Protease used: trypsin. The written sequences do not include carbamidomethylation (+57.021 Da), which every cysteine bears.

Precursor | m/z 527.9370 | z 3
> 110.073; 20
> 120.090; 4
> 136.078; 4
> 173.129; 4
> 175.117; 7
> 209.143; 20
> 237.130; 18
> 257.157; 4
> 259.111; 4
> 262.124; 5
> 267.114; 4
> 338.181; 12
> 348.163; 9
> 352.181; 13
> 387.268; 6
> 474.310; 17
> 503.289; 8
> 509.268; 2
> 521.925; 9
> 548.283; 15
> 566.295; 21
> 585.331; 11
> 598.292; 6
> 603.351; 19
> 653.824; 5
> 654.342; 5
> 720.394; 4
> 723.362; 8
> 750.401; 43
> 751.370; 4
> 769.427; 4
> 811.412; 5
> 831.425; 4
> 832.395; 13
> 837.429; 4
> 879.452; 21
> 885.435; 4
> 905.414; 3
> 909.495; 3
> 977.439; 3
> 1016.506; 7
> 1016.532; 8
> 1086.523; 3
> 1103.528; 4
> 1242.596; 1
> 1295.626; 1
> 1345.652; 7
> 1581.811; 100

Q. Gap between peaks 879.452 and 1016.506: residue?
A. Observed 137.054, residue mass 137.059, matched to histidine (H).

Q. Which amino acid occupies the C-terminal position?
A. The residue is arginine (R).

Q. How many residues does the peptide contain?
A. The peptide is 13 residues long.

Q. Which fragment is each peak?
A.
750.401 y6
566.295 b5
879.452 y7
209.143 a2
110.073 imm. H
603.351 y5
237.130 b2
474.310 y4
548.283 b5-H2O
352.181 b6++
832.395 b7
338.181 a3
585.331 y5-H2O
521.925 p-H2O+++
348.163 b3-H2O
1016.506 y8
1345.652 y11
175.117 y1
387.268 y3
598.292 b10++
1103.528 y9
257.157 y2-NH3
1086.523 y9-NH3

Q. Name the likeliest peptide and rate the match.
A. HVELSHEFESLVR - confident